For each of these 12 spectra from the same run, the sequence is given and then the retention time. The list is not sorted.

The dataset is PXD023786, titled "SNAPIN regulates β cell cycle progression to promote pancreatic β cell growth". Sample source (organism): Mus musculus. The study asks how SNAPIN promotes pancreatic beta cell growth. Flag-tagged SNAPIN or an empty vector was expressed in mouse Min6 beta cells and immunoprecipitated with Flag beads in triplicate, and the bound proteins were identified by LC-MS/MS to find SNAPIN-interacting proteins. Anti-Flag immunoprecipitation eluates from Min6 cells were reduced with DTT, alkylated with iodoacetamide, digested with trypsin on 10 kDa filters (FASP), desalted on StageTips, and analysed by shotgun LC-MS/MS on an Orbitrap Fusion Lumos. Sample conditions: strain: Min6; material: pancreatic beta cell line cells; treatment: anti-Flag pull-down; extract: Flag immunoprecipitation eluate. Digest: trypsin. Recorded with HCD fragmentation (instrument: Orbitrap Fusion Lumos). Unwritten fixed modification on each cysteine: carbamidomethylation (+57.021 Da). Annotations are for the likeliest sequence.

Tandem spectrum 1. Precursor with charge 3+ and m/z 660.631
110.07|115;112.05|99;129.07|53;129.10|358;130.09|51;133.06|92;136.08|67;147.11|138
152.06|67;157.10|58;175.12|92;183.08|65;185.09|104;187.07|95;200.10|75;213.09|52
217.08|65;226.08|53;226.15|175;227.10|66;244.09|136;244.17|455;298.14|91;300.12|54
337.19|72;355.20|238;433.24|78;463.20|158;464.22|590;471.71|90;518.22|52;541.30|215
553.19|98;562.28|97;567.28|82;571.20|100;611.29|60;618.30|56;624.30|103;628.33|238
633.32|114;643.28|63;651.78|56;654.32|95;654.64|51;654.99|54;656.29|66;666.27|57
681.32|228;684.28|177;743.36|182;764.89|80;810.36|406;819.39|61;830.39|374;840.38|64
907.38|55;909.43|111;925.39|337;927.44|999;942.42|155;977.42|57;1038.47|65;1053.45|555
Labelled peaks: 129.10 [y1-H2O], 130.09 [y1-NH3], 147.11 [y1], 157.10 [int(PS-CO)], 185.09 [int(PS)], 187.07 [int(GE)], 213.09 [int(PD)], 226.15 [b2], 227.10 [int(PE)], 244.09 [int(DQ)], 244.17 [y2], 298.14 [int(PAE)], 300.12 [int(PSD)], 337.19 [b3-H2O], 355.20 [b3], 463.20 [b9^2], 464.22 [y9^2], 518.22 [b10-H2O^2], 541.30 [y5], 567.28 [b5], 571.20 [int(PDGGED)], 624.30 [b6], 628.33 [y6], 681.32 [b7], 743.36 [y7], 810.36 [b8], 830.39 [y8], 907.38 [b9-H2O], 909.43 [y9-H2O], 925.39 [b9], 927.44 [y9], 1038.47 [y10-NH3], 1053.45 [b10]
Putative IDs:
- KPEPDGGEDQPSDSPAEPK [99%]
Recorded at 19.3 min

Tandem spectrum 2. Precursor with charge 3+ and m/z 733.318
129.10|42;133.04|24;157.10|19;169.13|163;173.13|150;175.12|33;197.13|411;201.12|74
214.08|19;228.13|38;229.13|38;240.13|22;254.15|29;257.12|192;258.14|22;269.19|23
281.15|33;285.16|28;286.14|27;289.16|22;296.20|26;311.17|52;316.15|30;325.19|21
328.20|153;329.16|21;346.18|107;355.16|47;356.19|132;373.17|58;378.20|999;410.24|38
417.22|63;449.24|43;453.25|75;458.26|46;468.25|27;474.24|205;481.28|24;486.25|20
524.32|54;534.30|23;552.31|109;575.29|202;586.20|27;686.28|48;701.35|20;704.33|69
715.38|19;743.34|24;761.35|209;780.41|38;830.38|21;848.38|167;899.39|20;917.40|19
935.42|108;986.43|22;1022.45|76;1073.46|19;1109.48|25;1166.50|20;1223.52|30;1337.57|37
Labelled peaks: 133.04 [imm(C(cam))], 173.13 [a2], 175.12 [y1], 201.12 [b2], 240.13 [int(GLS-H2O)], 258.14 [int(GLS)], 286.14 [int(LDG)], 289.16 [y3], 316.15 [b3], 329.16 [y4-NH3], 346.18 [y4], 355.16 [b4-H2O], 373.17 [b4], 417.22 [y5], 458.26 [a5], 468.25 [b5-H2O], 474.24 [y6], 486.25 [b5], 575.29 [y7], 701.35 [b8], 704.33 [y8], 743.34 [y9-H2O], 761.35 [y9], 830.38 [y10-H2O], 848.38 [y10], 917.40 [y11-H2O], 935.42 [y11], 1022.45 [y12], 1109.48 [y13], 1166.50 [y14], 1223.52 [y15], 1337.57 [y17]
Putative IDs:
- SLDGLSGACGGGGSSSSGETGAGGGR [99%]
Recorded at 37.9 min

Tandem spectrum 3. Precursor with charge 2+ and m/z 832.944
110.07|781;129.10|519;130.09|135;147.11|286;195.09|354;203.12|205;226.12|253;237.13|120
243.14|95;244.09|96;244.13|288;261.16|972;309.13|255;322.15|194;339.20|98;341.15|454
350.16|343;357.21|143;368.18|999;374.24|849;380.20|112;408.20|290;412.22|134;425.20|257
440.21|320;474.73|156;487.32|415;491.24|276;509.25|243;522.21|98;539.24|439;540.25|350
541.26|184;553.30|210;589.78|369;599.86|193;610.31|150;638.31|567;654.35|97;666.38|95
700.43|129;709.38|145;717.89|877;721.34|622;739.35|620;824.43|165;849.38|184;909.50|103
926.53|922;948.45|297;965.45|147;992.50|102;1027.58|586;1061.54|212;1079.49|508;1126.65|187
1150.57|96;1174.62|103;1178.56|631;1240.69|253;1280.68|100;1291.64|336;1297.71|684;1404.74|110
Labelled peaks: 110.07 [imm(H)], 129.10 [y1-H2O], 130.09 [y1-NH3], 147.11 [y1], 195.09 [int(HG)], 203.12 [a2], 237.13 [int(VH)], 243.14 [y2-H2O], 244.09 [int(EN)], 244.13 [y2-NH3], 261.16 [y2], 309.13 [int(HGN)], 341.15 [int(PEN)], 350.16 [b3-H2O], 357.21 [y3-NH3], 368.18 [b3], 374.24 [y3], 408.20 [int(VHGN)], 412.22 [int(NVTP)], 425.20 [b4], 440.21 [int(PENV)], 487.32 [y4], 522.21 [b5-NH3], 539.24 [b5], 540.25 [b10^2], 553.30 [int(PENVI)], 589.78 [b11^2], 610.31 [a6], 638.31 [b6], 666.38 [int(PENVIL)], 700.43 [y6], 717.89 [y13^2], 721.34 [b7-H2O], 739.35 [b7], 824.43 [prec-NH3^2], 909.50 [y8-NH3], 926.53 [y8], 965.45 [b9], 1027.58 [y9], 1079.49 [b10], 1126.65 [y10], 1150.57 [a11], 1178.56 [b11], 1240.69 [y11], 1280.68 [y12-NH3], 1291.64 [b12], 1297.71 [y12], 1404.74 [b13]
Putative IDs:
- MVHGNVTPENVILNK [99%]
Recorded at 55.8 min

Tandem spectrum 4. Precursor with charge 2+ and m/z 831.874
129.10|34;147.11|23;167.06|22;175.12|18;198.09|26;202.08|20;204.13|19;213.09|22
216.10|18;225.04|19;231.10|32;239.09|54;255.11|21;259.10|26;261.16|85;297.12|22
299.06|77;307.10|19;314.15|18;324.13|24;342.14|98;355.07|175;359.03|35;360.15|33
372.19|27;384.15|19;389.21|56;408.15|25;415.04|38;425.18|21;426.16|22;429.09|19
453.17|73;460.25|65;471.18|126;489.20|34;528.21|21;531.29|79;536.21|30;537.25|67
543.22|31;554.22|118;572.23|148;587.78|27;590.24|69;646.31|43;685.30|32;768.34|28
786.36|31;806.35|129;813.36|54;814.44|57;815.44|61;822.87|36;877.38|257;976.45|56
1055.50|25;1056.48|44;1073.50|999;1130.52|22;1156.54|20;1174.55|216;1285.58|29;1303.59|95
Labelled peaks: 129.10 [y1-H2O], 147.11 [y1], 198.09 [int(GGT-H2O)], 202.08 [b3], 204.13 [y2], 213.09 [int(TE-H2O)], 216.10 [int(GGT)], 231.10 [int(TE)], 259.10 [b4], 261.16 [y3], 314.15 [int(AQGG)], 342.14 [b5-H2O], 360.15 [b5], 372.19 [y4-NH3], 389.21 [y4], 460.25 [y5], 471.18 [b6-H2O], 489.20 [b6], 531.29 [y6], 537.25 [y11^2], 543.22 [int(PVACD)], 572.23 [b7-H2O], 587.78 [y12^2], 590.24 [b7], 646.31 [y7], 786.36 [b9], 806.35 [y8], 822.87 [prec-H2O^2], 877.38 [y9], 976.45 [y10], 1055.50 [y11-H2O], 1056.48 [y11-NH3], 1073.50 [y11], 1156.54 [y12-H2O], 1174.55 [y12], 1285.58 [y13-H2O], 1303.59 [y13]
Putative IDs:
- SGGGTETPVACDAAQGGK [99%]
Recorded at 22.6 min

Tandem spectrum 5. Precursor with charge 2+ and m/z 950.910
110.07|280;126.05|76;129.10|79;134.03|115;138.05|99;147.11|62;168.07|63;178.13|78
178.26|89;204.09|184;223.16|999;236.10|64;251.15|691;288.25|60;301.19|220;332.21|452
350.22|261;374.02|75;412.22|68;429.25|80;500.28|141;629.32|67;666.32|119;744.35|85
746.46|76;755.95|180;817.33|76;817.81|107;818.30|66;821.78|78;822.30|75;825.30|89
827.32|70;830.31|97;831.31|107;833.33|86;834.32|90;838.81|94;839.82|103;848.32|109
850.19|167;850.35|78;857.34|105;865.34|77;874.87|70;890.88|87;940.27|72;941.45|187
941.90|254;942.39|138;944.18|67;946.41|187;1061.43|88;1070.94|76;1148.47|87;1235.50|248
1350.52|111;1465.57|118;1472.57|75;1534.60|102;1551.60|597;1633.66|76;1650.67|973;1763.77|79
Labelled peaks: 110.07 [imm(H)], 129.10 [y1-H2O], 147.11 [y1], 223.16 [a2], 251.15 [b2], 301.19 [y3], 332.21 [b3-H2O], 350.22 [b3], 412.22 [y4-NH3], 429.25 [y4], 500.28 [y5], 629.32 [y6], 666.32 [b6], 744.35 [y7], 817.33 [y16-NH3^2], 941.90 [prec-H2O^2], 942.39 [prec-NH3^2], 946.41 [y9], 1061.43 [y10], 1148.47 [y11], 1235.50 [y12], 1350.52 [y13], 1472.57 [b14], 1551.60 [y15], 1633.66 [y16-NH3], 1650.67 [y16], 1763.77 [y17]
Putative IDs:
- HIVSNDSSDSDDEAQGPK [99%]
Recorded at 16.2 min

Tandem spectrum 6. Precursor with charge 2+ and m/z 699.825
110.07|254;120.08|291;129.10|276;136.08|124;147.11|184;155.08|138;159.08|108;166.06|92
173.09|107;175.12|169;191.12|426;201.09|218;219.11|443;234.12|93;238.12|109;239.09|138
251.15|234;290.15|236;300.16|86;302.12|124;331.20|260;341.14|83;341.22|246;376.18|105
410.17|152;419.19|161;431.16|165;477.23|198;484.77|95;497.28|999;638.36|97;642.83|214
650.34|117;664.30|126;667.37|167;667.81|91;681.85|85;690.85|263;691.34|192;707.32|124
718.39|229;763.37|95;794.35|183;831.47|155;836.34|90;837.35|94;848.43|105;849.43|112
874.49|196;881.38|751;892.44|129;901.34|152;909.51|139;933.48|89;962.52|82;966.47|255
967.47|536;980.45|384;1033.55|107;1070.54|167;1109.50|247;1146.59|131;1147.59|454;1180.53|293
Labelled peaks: 120.08 [imm(F)], 129.10 [y1-H2O], 147.11 [y1], 191.12 [a2], 219.11 [b2], 290.15 [b3], 300.16 [int(AEV)], 376.18 [y3], 419.19 [b4], 477.23 [y4], 664.30 [y12^2], 707.32 [y6], 794.35 [y7], 881.38 [y8], 980.45 [y9], 1109.50 [y10], 1180.53 [y11]
Putative IDs:
- AFAEVSSTETNDK [99%]
Recorded at 30.2 min

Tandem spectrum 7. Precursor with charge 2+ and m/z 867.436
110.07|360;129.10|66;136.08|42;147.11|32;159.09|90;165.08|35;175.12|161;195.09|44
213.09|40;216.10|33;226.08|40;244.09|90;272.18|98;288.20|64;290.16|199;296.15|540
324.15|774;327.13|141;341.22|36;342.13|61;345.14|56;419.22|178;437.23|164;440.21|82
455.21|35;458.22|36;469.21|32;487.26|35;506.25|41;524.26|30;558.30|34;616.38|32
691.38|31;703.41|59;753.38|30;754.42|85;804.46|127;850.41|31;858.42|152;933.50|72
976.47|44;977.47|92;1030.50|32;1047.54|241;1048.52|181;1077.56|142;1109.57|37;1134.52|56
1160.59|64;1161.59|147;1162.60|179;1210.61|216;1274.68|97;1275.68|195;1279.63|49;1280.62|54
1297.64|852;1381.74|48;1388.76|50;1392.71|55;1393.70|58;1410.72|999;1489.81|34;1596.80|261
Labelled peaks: 110.07 [imm(H)], 136.08 [imm(Y)], 159.09 [imm(W)], 175.12 [y1], 216.10 [int(SQ)], 288.20 [y2], 296.15 [a2], 324.15 [b2], 419.22 [b3-H2O], 437.23 [b3], 506.25 [b4-H2O], 524.26 [b4], 616.38 [y5], 703.41 [y6], 804.46 [y7], 858.42 [prec-H2O^2], 933.50 [y8], 1047.54 [y9], 1210.61 [y10], 1279.63 [y11-H2O], 1280.62 [y11-NH3], 1297.64 [y11], 1392.71 [y12-H2O], 1393.70 [y12-NH3], 1410.72 [y12], 1596.80 [y13]
Putative IDs:
- HWISYNETSSQLLR [99%]
Probable co-eluting peptide: NETIILANTENTELR/2 at m/z 865.95, with 244.09 [b2], 345.14 [b3], 458.22 [b4], 976.47 [y8], 1160.59 [y10]
Recorded at 72.6 min

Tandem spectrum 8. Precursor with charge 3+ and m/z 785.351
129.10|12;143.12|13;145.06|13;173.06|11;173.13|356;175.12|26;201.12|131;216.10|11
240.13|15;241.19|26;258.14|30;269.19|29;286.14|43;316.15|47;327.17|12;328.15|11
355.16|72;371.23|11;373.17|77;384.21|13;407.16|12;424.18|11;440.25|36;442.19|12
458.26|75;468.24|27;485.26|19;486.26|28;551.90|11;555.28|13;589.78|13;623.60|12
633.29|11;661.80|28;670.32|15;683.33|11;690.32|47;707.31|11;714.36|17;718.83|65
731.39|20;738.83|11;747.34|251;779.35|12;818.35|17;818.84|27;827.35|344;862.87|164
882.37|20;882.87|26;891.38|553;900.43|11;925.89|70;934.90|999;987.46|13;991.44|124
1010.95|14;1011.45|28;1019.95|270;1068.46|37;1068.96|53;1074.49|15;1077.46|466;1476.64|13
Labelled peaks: 145.06 [int(SG)], 173.06 [int(DG)], 173.13 [a2], 175.12 [y1], 201.12 [b2], 216.10 [int(SGA)], 240.13 [int(GLS-H2O)], 258.14 [int(GLS)], 286.14 [int(LDG)], 316.15 [b3], 355.16 [b4-H2O], 373.17 [b4], 458.26 [a5], 468.24 [b5-H2O], 485.26 [y5-NH3], 486.26 [b5], 555.28 [b6-H2O], 589.78 [y13^2], 633.29 [y14^2], 661.80 [y15^2], 683.33 [b8-H2O], 690.32 [y16^2], 714.36 [y8-NH3], 718.83 [y17^2], 731.39 [y8], 738.83 [y18-NH3^2], 747.34 [y18^2], 779.35 [prec-H2O^3], 818.35 [y19-H2O^2], 818.84 [y19-NH3^2], 827.35 [y19^2], 862.87 [y20^2], 882.37 [y21-H2O^2], 882.87 [y21-NH3^2], 891.38 [y21^2], 900.43 [y10-NH3], 925.89 [y22-H2O^2], 934.90 [y22^2], 987.46 [y11-NH3], 991.44 [y23^2], 1010.95 [y24-H2O^2], 1011.45 [y24-NH3^2], 1019.95 [y24^2], 1068.46 [y25-H2O^2], 1068.96 [y25-NH3^2], 1074.49 [y12-NH3], 1077.46 [y25^2], 1476.64 [y18-NH3]
Putative IDs:
- SLDGLSGACGGGGSSSSGETGAGGGRR [99%]
Recorded at 29.9 min

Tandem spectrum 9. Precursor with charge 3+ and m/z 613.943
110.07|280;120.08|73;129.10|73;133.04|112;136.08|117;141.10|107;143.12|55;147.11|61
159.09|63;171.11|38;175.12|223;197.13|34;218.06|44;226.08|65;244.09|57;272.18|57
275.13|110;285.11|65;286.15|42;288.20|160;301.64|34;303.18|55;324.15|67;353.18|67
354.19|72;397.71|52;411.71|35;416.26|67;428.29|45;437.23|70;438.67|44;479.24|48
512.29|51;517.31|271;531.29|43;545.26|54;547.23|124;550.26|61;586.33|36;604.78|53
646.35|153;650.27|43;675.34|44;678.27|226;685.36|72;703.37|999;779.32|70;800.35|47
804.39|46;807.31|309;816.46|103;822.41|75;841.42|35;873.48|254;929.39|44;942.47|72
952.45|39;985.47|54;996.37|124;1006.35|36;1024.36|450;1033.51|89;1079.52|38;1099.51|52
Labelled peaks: 133.04 [a1], 143.12 [int(GL-CO)], 171.11 [int(GL)], 175.12 [y1], 218.06 [int(CG)], 286.15 [y2-NH3], 303.18 [y2], 416.26 [y3], 517.31 [y4], 547.23 [b4], 646.35 [y5], 650.27 [a5], 678.27 [b5], 685.36 [y6-H2O], 703.37 [y6], 779.32 [a6], 807.31 [b6], 816.46 [y7], 873.48 [y8], 996.37 [a8], 1006.35 [b8-H2O], 1024.36 [b8], 1033.51 [y9]
Putative IDs:
- CRETMECGLGETLQR [99%]
Recorded at 45.6 min

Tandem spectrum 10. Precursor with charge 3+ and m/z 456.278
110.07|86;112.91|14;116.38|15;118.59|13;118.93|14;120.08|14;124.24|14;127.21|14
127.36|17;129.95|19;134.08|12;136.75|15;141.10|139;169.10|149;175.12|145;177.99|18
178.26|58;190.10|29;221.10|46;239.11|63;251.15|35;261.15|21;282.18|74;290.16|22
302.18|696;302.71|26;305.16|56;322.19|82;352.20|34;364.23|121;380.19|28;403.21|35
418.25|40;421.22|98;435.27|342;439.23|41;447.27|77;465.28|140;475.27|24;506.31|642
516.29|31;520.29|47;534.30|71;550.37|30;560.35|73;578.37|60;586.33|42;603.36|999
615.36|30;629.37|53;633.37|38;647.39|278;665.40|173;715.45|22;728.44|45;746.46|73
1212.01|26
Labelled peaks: 110.07 [imm(H)], 120.08 [imm(F)], 141.10 [int(PA-CO)], 169.10 [int(PA)], 175.12 [y1], 221.10 [int(HT-H2O)], 239.11 [int(HT)], 251.15 [int(LH)], 282.18 [int(PAL)], 302.18 [y5^2], 305.16 [y2-NH3], 322.19 [y2], 352.20 [int(LHT)], 364.23 [b3], 418.25 [y3-NH3], 435.27 [y3], 439.23 [int(HTIS)], 447.27 [b4-H2O], 465.28 [b4], 506.31 [y4], 550.37 [a5], 560.35 [b5-H2O], 578.37 [b5], 586.33 [y5-NH3], 603.36 [y5], 647.39 [b6-H2O], 665.40 [b6], 746.46 [b7-H2O]
Putative IDs:
- LLHTISVPALFR [99%]
Recorded at 93.0 min

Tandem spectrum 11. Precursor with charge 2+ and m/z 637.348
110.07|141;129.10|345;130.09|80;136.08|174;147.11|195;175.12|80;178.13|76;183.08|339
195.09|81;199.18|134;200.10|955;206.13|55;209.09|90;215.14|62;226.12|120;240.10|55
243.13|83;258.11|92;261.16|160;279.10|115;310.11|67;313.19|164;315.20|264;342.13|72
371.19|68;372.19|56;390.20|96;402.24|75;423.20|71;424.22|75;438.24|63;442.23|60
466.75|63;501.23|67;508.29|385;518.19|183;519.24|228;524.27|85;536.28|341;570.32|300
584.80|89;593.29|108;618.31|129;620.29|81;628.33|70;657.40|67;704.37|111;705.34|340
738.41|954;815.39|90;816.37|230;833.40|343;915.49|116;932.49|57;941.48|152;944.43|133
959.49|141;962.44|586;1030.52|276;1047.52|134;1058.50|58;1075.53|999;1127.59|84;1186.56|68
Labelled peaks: 110.07 [imm(H)], 129.10 [y1-H2O], 130.09 [y1-NH3], 147.11 [y1], 199.18 [a2], 310.11 [int(DGH)], 315.20 [y3], 402.24 [y4], 423.20 [int(LDGH)], 424.22 [int(PAPAS)], 438.24 [y9^2], 466.75 [y10^2], 508.29 [a5], 524.27 [y11^2], 536.28 [b5], 570.32 [y6], 704.37 [b7], 738.41 [y8], 932.49 [y10], 941.48 [b10-H2O], 959.49 [b10], 1047.52 [y11], 1127.59 [b12]
Putative IDs:
- LLDGHPAPASPAK [99%]
Probable co-eluting peptide: AQLEQSVEENK/2 at m/z 637.81, with 200.10 [b2], 261.16 [y2], 313.19 [b3], 390.20 [y3], 442.23 [b4], 519.24 [y4], 618.31 [y5], 705.34 [y6], 833.40 [y7], 962.44 [y8], 1075.53 [y9]
Recorded at 25.1 min

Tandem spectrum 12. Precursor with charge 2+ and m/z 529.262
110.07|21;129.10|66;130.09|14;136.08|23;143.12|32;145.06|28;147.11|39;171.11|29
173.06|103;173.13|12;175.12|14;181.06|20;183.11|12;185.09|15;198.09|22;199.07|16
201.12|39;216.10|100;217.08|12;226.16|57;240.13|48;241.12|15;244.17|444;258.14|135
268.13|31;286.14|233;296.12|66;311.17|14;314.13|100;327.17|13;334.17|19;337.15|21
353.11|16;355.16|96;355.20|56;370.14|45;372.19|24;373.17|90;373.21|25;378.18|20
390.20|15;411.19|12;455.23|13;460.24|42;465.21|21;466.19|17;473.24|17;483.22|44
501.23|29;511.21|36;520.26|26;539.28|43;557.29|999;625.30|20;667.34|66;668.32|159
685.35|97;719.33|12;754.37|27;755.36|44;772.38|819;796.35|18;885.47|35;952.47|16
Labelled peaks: 129.10 [y1-H2O], 130.09 [y1-NH3], 143.12 [int(GL-CO)], 145.06 [a2], 147.11 [y1], 171.11 [int(GL)], 173.06 [b2], 173.13 [int(LS-CO)], 183.11 [int(LS-H2O)], 185.09 [int(PS)], 198.09 [int(SQ-H2O)], 199.07 [int(SE-H2O)], 201.12 [int(LS)], 216.10 [int(SQ)], 217.08 [int(SE)], 226.16 [y2-H2O], 244.17 [y2], 258.14 [a3], 268.13 [b3-H2O], 286.14 [b3], 296.12 [int(PSE-H2O)], 314.13 [int(PSE)], 334.17 [y6-H2O^2], 355.16 [b4-H2O], 355.20 [y3-H2O], 373.17 [b4], 373.21 [y3], 378.18 [y7-NH3^2], 411.19 [int(PSEP)], 460.24 [y4], 473.24 [a5], 483.22 [b5-H2O], 501.23 [b5], 520.26 [prec-H2O^2], 539.28 [y5-H2O], 557.29 [y5], 667.34 [y6-H2O], 668.32 [y6-NH3], 685.35 [y6], 754.37 [y7-H2O], 755.36 [y7-NH3], 772.38 [y7], 796.35 [b8-H2O], 885.47 [y8]
Putative IDs:
- DGLSQPSEPK [99%]
Recorded at 22.9 min